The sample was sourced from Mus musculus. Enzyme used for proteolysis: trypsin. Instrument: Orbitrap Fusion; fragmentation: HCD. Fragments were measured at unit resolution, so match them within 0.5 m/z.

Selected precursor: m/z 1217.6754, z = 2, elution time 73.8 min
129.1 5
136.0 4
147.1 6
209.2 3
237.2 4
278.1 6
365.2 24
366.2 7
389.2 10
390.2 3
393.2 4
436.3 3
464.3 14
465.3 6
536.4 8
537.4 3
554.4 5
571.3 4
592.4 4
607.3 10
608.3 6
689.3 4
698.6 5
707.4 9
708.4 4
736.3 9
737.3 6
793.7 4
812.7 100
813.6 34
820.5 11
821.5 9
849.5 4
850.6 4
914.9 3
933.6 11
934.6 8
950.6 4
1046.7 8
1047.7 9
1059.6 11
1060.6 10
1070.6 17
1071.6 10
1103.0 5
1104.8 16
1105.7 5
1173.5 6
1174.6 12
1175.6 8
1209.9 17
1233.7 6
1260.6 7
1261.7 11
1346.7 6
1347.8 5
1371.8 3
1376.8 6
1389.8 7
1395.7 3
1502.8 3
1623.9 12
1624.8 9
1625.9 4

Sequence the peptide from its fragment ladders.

The precursor has m/z 1217.6754 and charge 2+, which gives a neutral mass of 2433.336 Da.

Stepping through the y ions from the C-terminus, beginning from water plus a proton (19.018):
y1 147.1: +128.1 = K/Q
y? 389.2: +242.1 = a gap that may be E + L/I, or K/Q + N (this step gives no order)
y? 536.4: +147.2 = F
y? 607.3: +70.9 = A
y? 736.3: +129.0 = E
y? 849.5: +113.2 = L/I
y? 1059.6: +210.1 = a gap that may be L/I + P (this step gives no order)
y? 1260.6: +201.0 = a gap that may be N + S (this step gives no order)
Delta (MH+ - last y): 1173.7 = a gap that this step does not resolve

b fragments, read from the N-terminus, starting with one proton (1.007):
b? 365.2: +364.2 = a gap that this step does not resolve
b? 464.3: +99.1 = V
b? 592.4: +128.1 = K/Q
b? 707.4: +115.0 = D
b? 820.5: +113.1 = L/I
b? 933.6: +113.1 = L/I
b? 1046.7: +113.1 = L/I
b? 1174.6: +127.9 = K/Q
b? 1261.7: +87.1 = S

The complement of y 1059.6 lies 114.1 from b 1261.7: N

Sequence with mass gaps: [364.2 Da]V(K/Q)DLLL(K/Q)SN[210.1 Da]LEAF[242.1 Da](K/Q). L stands for leucine or isoleucine, which have the same mass.

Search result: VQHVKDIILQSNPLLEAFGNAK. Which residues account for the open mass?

Gap 364.2 -> VQH (364.186)
Gap 210.1 -> PL (210.137)
Gap 242.1 -> GNA (242.102)
Calculated mass 2433.338 Da; observed 2433.336 Da.

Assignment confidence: confident, 99%
Fragment ions: {"129.1": "y1-H2O", "147.1": "y1", "365.2": "b3", "366.2": "b3 isotope", "389.2": "y4", "390.2": "y4 isotope", "436.3": "a4", "464.3": "b4", "465.3": "b4 isotope", "536.4": "y5", "537.4": "y5 isotope", "592.4": "b5", "607.3": "y6", "689.3": "b6-H2O", "707.4": "b6", "708.4": "b6 isotope", "736.3": "y7", "820.5": "b7", "849.5": "y8", "933.6": "b8", "934.6": "b8 isotope", "1046.7": "b9", "1059.6": "y10", "1174.6": "b10", "1175.6": "b10 isotope", "1233.7": "a11", "1260.6": "y12", "1261.7": "b11", "1371.8": "y13-NH3"}